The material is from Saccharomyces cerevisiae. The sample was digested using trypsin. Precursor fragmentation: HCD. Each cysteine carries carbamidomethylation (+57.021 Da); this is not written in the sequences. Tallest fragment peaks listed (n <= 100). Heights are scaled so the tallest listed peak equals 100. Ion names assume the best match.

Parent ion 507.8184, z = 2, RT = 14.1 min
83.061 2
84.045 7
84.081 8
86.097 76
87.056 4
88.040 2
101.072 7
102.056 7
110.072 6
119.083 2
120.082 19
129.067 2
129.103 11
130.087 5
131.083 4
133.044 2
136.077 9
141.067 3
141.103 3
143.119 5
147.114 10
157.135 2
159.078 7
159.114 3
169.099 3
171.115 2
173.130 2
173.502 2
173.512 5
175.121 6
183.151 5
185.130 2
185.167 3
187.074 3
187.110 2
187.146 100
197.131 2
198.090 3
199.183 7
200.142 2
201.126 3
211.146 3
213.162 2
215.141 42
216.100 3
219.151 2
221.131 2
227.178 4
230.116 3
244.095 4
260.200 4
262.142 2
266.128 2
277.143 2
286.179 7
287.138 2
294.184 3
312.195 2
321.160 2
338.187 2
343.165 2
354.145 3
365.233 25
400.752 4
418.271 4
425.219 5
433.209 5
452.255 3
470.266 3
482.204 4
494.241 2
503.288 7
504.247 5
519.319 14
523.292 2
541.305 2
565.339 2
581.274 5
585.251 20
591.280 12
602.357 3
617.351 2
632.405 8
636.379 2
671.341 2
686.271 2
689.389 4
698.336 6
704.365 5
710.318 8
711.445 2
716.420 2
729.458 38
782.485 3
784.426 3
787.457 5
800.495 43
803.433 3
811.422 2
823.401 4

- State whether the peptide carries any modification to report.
  Nope.

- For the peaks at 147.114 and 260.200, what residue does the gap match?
  Gap: 113.086 | Match: leucine or isoleucine (L/I) | Residue mass: 113.084

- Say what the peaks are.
  imm(K-NH3) 84.081 | imm(L/I) 86.097 | y1-H2O 129.103 | y1-NH3 130.087 | TG-CO internal 131.083 | TG-H2O internal 141.067 | AP-CO internal 141.103 | y1 147.114 | IA-CO internal 157.135 | TG internal 159.078 | AP internal 169.099 | PI-CO internal 183.151 | IA internal 185.130 | a2 187.146 | b2-H2O 197.131 | PI internal 211.146 | b2 215.141 | y2 260.200 | b3 286.179 | PIT-H2O internal 294.184 | PIT internal 312.195 | y7^2+ 365.233 | y8^2+ 400.752 | y4 418.271 | PITGT internal 470.266 | y5 519.319 | y6 632.405 | b7-H2O 636.379 | y7-H2O 711.445 | y7 729.458 | y8-H2O 782.485 | y8 800.495

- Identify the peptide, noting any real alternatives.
  TIAPITGTIK (prob. 0.99)

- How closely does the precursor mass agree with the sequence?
  Error +10.0 ppm vs. calculated m/z 507.8133.

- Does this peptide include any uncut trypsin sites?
  None.